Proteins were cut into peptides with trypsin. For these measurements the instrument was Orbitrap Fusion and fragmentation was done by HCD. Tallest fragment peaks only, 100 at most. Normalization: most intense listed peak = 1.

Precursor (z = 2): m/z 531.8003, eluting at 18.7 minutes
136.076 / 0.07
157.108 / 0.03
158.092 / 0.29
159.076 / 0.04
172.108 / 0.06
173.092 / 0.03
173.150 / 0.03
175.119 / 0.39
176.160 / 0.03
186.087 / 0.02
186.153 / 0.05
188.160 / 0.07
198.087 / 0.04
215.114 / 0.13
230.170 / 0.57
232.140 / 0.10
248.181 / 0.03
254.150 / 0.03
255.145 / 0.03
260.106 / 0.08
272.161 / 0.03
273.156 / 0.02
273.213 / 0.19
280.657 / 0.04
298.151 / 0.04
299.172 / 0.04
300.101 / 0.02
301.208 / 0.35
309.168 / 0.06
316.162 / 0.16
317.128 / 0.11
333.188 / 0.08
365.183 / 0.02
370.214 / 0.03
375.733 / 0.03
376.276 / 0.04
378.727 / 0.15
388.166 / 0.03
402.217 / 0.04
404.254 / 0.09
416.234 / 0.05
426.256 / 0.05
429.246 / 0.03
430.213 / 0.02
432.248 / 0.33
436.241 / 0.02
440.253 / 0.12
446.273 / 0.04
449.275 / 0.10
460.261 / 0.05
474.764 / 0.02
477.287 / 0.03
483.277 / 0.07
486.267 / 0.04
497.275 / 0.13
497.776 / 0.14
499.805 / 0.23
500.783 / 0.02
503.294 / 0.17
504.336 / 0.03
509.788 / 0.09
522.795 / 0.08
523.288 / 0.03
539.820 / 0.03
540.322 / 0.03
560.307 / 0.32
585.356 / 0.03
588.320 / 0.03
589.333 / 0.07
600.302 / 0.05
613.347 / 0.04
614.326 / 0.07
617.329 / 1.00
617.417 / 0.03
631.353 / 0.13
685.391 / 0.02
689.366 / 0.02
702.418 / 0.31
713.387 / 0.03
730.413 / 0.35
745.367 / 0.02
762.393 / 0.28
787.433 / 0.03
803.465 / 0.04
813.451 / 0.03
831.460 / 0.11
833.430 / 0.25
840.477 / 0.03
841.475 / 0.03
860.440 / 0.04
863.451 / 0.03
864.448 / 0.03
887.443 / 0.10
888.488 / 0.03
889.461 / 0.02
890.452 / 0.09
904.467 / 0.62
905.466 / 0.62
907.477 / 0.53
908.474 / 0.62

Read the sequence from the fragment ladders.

The precursor has m/z 531.8003 and charge 2+, which gives a neutral mass of 1061.586 Da.

Beginning at water plus a proton (19.018), read the y ions from the C-terminus:
y1 175.119: +156.101 = R
y2 232.140: +57.021 = G
y3 333.188: +101.048 = T
y4 446.273: +113.085 = L/I
y5 503.294: +57.021 = G
y6 631.353: +128.059 = Q
y7 762.393: +131.040 = M
Last y ion to MH+: 300.20 = A with the terminal +229.16

b series, read from the N-terminus, beginning at a proton (1.007):
b1 301.208: +300.201 = A with the terminal +229.16
b2 432.248: +131.040 = M
b3 560.307: +128.059 = Q
b4 617.329: +57.022 = G
b5 730.413: +113.084 = L/I
b6 831.460: +101.047 = T
b7 888.488: +57.028 = G
Gap between the last b ion and the whole peptide (MH+, less water): 156.09 = R

(tmt)-AMQGLTGR, calculated mass 1061.585 Da, is the peptide that was matched. Telling L from I takes more than these masses.

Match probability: 99%
Fragment assignments: b4 at 617.329, whole tag at 230.170, y1 at 175.119, b5 at 730.413, b1 at 301.208, b2 at 432.248, b3 at 560.307, a5 at 702.418, y1-NH3 at 158.092, y7 at 762.393, a1 at 273.213, y5 at 503.294, y3-NH3 at 316.162, y2-NH3 at 215.114, y6 at 631.353, b6 at 831.460, internal MQG at 317.128, y2 at 232.140, a2 at 404.254, internal MQ at 260.106, y3 at 333.188, precursor-H2O++ at 522.795, y6-NH3 at 614.326, a4 at 589.333, b4-NH3 at 600.302, a6 at 803.465, internal QGL at 299.172, y5-NH3 at 486.267, y6-H2O at 613.347, internal TG at 159.076, y4 at 446.273, precursor-NH3++ at 523.288, internal GLT at 272.161, b5-NH3 at 713.387, b6-H2O at 813.451, internal GLT-H2O at 254.150, y1-H2O at 157.108, y4-NH3 at 429.246, b7 at 888.488, internal QG at 186.087, internal MQGL at 430.213, y7-NH3 at 745.367